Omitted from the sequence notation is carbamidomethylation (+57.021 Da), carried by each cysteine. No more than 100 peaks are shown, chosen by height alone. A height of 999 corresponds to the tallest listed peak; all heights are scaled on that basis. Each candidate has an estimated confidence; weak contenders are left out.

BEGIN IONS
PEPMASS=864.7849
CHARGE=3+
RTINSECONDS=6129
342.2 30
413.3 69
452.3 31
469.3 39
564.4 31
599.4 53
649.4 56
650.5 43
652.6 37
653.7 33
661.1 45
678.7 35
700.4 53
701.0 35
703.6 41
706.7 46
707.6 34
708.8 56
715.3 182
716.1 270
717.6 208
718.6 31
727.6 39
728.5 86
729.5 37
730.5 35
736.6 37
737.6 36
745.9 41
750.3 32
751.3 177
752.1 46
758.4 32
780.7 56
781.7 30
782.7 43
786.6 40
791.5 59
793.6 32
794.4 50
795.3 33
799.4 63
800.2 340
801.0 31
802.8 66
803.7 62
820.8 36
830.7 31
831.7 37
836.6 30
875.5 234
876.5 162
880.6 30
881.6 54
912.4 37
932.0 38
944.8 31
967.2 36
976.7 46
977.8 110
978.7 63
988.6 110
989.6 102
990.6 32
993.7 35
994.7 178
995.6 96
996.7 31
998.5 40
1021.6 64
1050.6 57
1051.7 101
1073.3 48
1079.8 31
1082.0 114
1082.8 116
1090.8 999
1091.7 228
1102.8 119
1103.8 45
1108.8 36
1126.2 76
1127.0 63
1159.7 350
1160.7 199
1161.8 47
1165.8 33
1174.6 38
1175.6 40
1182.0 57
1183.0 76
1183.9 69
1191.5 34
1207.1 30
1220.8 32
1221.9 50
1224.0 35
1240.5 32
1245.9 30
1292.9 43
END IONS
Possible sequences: {"LNNAPENKLPN(deam)NLGN(deam)IFKFSFAK": "doubtful, 20%", "LNNAPENKLPNN(deam)LGN(deam)IFKFSFAK": "doubtful, 10%", "other": "leaning, 70%"}
Interpreted peaks (top candidate):
- b(3), 342.2
- b(4), 413.3
- y(4), 452.3
- y(5), 599.4
- b(13)^2+, 717.6
- y(20)^3+ or y(13)^2+, 751.3
- y(14)^2+, 800.2
- b(8), 881.6
- y(17)^2+, 977.8
- b(18)-18^2+, 988.6
- b(9), 994.7
- b(9) 13C, 995.6
- y(19)-18^2+ or y(19)-17^2+, 1082.0
- y(19)^2+, 1090.8
- y(9), 1102.8
- y(9) 13C, 1103.8
- y(10), 1159.7
- y(10) 13C, 1160.7

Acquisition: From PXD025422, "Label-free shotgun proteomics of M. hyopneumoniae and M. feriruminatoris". Organisms in this study: Mesomycoplasma hyopneumoniae 232 and Mycoplasma feriruminatoris. Whole-proteome label-free shotgun comparison of a slow-growing mycoplasma (M. hyopneumoniae) and a fast-growing one (M. feriruminatoris) to study proteome features linked to growth rate. Cells of each species were grown in their own medium, lysed with urea or SDS buffer, with two biological replicates per condition and species. Sample conditions: strain: 232; material: cells; medium: Hayflick medium without glucose with 0.5% sodium pyruvate; time: 48 h growth. The enzyme used for digestion was trypsin. Instrument used: LTQ Orbitrap Velos. Fragmentation used: CID. Fragment tolerance: 0.5 m/z.